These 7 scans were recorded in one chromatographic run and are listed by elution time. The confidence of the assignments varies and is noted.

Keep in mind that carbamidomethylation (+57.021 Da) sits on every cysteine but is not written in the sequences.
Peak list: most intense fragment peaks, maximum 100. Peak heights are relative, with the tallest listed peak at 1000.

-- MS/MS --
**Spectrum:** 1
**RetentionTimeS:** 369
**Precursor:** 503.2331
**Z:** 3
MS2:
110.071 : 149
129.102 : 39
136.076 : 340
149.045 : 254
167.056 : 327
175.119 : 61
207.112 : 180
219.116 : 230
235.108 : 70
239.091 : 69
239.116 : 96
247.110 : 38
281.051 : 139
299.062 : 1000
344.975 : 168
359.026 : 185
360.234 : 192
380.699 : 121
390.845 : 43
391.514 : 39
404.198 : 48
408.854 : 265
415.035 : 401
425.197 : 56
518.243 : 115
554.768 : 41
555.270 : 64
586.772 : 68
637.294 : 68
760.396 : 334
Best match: YATHYNM(ox)NHGKR
Reliability: 90%
Theoretical neutral mass: 1506.6786 Da; Share of listed intensity explained: 26%; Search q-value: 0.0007
Peak annotations:
175.12  y1
360.23  y3
518.24  y8²⁺
586.77  y9²⁺
391.51  y9³⁺
637.29  y10²⁺
425.20  y10³⁺
235.11  b2
207.11  a2
110.07  immonium H
136.08  immonium Y

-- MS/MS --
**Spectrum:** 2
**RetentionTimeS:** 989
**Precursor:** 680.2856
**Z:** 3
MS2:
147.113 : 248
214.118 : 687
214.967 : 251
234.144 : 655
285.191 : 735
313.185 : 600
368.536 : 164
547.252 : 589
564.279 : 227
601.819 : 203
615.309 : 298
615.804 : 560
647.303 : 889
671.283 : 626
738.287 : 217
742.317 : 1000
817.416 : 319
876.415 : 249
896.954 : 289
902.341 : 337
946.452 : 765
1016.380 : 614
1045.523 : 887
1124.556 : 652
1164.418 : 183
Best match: KTYGNPSQM(ox)NCANSCYK
Reliability: 90%
Theoretical neutral mass: 2037.8343 Da; Share of listed intensity explained: 34%; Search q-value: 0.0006
Peak annotations:
147.11  y1
671.28  y5
742.32  y6
902.34  y7
1016.38  y8
738.29  y12²⁺
564.28  b5
876.42  b8
547.25  b5-NH3

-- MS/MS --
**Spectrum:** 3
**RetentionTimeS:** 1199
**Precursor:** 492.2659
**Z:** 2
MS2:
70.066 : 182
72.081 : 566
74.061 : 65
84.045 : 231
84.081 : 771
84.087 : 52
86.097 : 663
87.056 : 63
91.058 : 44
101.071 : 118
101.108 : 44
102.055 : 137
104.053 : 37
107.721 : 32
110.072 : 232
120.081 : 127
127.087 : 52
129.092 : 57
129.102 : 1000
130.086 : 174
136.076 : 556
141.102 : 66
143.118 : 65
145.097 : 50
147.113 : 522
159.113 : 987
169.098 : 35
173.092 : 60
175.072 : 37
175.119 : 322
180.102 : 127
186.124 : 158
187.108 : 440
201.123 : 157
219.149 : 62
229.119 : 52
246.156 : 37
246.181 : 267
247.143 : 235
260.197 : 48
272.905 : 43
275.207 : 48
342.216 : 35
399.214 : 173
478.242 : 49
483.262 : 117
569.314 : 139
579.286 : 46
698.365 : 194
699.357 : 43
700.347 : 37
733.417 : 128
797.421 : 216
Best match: SVVEFM(ox)KK
Reliability: 99%
Theoretical neutral mass: 982.5158 Da; Share of listed intensity explained: 57%; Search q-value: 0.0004
Peak annotations:
147.11  y1
275.21  y2
569.31  y4
797.42  y6
399.21  y6²⁺
187.11  b2
129.10  y1-H2O
130.09  y1-NH3
169.10  b2-H2O
159.11  a2
483.26  prec-H2O²⁺
72.08  immonium V
84.05  immonium E-H2O
84.08  immonium K-NH3
101.11  immonium K
102.06  immonium E
104.05  immonium M
120.08  immonium F

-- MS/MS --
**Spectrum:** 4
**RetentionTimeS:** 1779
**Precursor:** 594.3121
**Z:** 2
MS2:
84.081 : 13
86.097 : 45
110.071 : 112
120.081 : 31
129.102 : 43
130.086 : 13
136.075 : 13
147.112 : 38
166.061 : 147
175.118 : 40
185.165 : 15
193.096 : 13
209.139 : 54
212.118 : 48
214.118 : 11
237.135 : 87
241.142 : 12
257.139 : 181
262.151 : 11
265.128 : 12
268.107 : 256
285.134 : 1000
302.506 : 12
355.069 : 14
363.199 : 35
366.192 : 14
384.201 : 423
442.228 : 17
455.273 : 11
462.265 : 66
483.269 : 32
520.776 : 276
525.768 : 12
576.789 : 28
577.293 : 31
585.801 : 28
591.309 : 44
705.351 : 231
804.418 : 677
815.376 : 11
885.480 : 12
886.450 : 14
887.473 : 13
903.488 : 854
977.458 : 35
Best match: FHVVNEVTSR
Reliability: 99%
Theoretical neutral mass: 1186.6095 Da; Share of listed intensity explained: 84%; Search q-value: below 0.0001
Peak annotations:
175.12  y1
262.15  y2
363.20  y3
462.27  y4
591.31  y5
705.35  y6
804.42  y7
903.49  y8
520.78  y9²⁺
285.13  b2
384.20  b3
483.27  b4
885.48  y8-H2O
366.19  b3-H2O
257.14  a2
455.27  a4
585.80  prec-NH3²⁺
209.14  internal-HV-CO
214.12  internal-VN
237.14  internal-HV
442.23  internal-VVNE
110.07  immonium H
120.08  immonium F

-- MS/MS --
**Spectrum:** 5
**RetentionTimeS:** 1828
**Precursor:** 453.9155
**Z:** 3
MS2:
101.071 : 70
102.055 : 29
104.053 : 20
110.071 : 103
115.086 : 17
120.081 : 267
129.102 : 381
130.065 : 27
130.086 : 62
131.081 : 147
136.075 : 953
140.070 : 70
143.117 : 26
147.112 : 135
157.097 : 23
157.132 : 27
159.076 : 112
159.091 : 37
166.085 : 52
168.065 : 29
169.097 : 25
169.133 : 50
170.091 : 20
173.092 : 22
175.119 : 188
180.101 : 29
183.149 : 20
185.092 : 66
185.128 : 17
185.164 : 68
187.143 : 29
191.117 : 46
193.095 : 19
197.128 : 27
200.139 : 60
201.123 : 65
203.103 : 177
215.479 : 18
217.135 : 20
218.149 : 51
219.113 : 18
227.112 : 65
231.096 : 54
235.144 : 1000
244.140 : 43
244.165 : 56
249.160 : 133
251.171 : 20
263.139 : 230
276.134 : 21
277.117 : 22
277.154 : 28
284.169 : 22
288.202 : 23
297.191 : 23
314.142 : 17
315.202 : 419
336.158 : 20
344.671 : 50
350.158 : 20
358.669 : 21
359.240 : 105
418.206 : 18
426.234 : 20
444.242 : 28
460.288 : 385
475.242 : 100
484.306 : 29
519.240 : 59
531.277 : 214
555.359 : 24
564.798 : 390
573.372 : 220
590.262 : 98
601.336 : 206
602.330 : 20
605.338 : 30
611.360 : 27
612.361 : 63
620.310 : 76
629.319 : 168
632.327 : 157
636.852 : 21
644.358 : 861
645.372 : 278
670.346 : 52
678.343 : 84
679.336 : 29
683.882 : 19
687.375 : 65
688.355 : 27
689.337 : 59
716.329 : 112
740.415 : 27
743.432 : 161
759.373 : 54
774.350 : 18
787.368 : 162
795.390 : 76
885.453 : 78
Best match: SASRDQAALTALR
Reliability: 99%
Theoretical neutral mass: 1358.7266 Da; Share of listed intensity explained: 18%; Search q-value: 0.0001
Peak annotations:
175.12  y1
288.20  y2
359.24  y3
460.29  y4
573.37  y5
601.34  y11²⁺
636.85  y12²⁺
159.08  b2
716.33  b7
358.67  b7²⁺
787.37  b8
555.36  y5-H2O
193.10  b4-NH3²⁺
314.14  b6-H2O²⁺
350.16  b7-NH3²⁺
131.08  a2
759.37  a8
101.07  immonium Q
Probably co-isolated: TESRPVVDNWR, 3+, precursor 453.56. Ions: b2 231.10, y3 475.24, b6 670.35, y5 689.34, y7 885.45

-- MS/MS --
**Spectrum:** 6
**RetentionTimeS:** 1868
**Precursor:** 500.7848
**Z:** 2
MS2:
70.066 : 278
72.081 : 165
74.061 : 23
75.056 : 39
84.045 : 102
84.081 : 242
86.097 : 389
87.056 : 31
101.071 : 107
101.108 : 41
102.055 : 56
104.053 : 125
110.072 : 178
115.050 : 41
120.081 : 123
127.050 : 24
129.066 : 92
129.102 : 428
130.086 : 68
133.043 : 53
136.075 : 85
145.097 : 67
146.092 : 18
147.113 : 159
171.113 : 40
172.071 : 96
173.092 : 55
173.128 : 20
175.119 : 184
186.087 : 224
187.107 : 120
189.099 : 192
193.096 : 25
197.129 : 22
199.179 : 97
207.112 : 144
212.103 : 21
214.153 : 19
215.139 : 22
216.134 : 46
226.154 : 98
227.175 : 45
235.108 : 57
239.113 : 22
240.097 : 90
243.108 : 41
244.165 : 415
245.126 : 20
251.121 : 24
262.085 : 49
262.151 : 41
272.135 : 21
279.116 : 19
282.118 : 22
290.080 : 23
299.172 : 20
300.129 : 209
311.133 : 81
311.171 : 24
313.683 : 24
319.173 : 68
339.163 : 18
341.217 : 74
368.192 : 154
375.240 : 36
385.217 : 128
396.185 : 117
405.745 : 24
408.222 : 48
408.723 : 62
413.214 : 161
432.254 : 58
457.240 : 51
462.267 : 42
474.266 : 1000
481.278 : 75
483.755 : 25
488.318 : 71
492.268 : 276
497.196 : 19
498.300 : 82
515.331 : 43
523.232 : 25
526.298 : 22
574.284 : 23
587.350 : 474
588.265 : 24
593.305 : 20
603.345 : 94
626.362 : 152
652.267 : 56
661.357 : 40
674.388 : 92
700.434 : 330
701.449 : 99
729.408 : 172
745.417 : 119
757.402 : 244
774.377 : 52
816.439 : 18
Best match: RVELQMPK
Reliability: 80%
Competing matches: GGGQIIPTTR as its M+1 isotope (confidence 5%)
Peak annotations, taking the likeliest candidate:
147.11  y1
244.17  y2
385.22  b3
498.30  b4
626.36  b5
313.68  b5²⁺
757.40  b6
129.10  y1-H2O
130.09  y1-NH3
226.15  y2-H2O
368.19  b3-NH3
481.28  b4-NH3
729.41  a6
492.27  prec-NH3²⁺
70.07  immonium P
72.08  immonium V
84.05  immonium E-H2O
84.08  immonium K-NH3
86.10  immonium L/I
101.07  immonium Q
101.11  immonium K
102.06  immonium E
104.05  immonium M

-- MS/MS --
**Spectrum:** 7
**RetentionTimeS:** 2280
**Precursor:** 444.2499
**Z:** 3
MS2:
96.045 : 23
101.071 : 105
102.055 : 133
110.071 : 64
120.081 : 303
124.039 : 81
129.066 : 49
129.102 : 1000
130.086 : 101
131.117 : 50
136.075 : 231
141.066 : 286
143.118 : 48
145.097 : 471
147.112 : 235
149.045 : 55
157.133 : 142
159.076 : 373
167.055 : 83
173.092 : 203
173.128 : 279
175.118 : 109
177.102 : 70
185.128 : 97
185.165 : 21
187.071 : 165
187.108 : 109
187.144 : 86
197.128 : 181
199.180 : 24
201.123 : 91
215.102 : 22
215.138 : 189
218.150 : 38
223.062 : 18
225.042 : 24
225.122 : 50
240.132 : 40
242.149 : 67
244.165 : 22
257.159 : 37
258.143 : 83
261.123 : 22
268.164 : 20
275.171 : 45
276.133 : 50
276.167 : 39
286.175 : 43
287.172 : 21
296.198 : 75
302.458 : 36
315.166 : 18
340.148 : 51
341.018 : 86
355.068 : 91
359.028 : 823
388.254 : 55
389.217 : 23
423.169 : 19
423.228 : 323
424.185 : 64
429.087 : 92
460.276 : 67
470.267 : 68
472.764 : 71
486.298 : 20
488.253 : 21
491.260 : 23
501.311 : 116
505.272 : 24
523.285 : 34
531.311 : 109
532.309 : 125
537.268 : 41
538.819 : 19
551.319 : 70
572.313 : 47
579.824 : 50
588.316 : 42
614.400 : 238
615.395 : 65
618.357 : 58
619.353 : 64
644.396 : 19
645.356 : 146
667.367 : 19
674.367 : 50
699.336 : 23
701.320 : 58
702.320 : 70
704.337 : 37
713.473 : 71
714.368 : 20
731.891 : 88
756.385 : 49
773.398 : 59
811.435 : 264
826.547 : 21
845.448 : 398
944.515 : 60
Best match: TAITVPEKSWAK
Reliability: 99%
Theoretical neutral mass: 1329.7293 Da; Share of listed intensity explained: 31%; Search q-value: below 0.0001
Peak annotations:
147.11  y1
218.15  y2
491.26  y4
619.35  y5
845.45  y7
423.23  y7²⁺
944.52  y8
472.76  y8²⁺
523.29  y9²⁺
579.82  y10²⁺
173.09  b2
286.18  b3
129.10  y1-H2O
130.09  y1-NH3
201.12  y2-NH3
268.16  b3-H2O
145.10  a2
102.06  immonium E

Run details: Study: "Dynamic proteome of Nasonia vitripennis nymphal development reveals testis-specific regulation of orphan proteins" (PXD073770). Sample organism: Nasonia vitripennis. The protease used was trypsin. Mass spectrometer used: Q Exactive HF.